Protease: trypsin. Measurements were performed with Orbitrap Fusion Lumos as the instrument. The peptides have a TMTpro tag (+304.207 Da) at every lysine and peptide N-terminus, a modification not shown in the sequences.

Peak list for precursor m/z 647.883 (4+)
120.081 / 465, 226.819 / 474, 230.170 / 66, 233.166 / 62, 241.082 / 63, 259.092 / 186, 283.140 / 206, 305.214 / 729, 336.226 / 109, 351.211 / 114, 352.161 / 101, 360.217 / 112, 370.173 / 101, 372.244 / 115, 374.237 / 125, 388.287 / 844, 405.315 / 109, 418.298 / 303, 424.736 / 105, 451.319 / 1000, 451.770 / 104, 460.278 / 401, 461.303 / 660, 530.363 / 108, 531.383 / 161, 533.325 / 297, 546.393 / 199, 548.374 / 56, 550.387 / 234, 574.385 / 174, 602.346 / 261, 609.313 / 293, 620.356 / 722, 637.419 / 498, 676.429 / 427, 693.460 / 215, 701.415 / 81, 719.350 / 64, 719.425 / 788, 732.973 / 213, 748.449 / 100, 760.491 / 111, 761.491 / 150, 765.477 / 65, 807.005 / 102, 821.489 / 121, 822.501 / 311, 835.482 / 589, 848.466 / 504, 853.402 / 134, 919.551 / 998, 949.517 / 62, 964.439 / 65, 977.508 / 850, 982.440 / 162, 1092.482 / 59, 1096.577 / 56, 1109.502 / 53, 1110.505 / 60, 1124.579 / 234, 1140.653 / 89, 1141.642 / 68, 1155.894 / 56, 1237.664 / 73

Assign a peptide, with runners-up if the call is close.
IN[Deamidated]SVEEFIKPGQSVK [99%]

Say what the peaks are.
{"451.319": "y1", "550.387": "y2", "637.419": "y3", "765.477": "y4", "822.501": "y5", "919.551": "y6", "460.278": "y6²⁺", "676.429": "y7²⁺", "732.973": "y8²⁺", "418.298": "b1", "533.325": "b2", "620.356": "b3", "719.425": "b4", "848.466": "b5", "977.508": "b6", "1124.579": "b7", "1237.664": "b8", "835.482": "b9²⁺", "748.449": "y4-NH3", "374.237": "y4-H2O²⁺", "451.770": "y6-NH3²⁺", "602.346": "b3-H2O", "701.415": "b4-H2O", "949.517": "a6", "1096.577": "a7", "241.082": "internal EE-H2O", "259.092": "internal EE", "283.140": "internal PGQ", "370.173": "internal PGQS", "530.363": "internal KP", "546.393": "internal IK", "693.460": "internal FIK", "120.081": "imm. F", "305.214": "intact tag"}

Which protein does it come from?
Small ribosomal subunit protein bS1 (rpsA, Q6MP05), residues 521 to 535.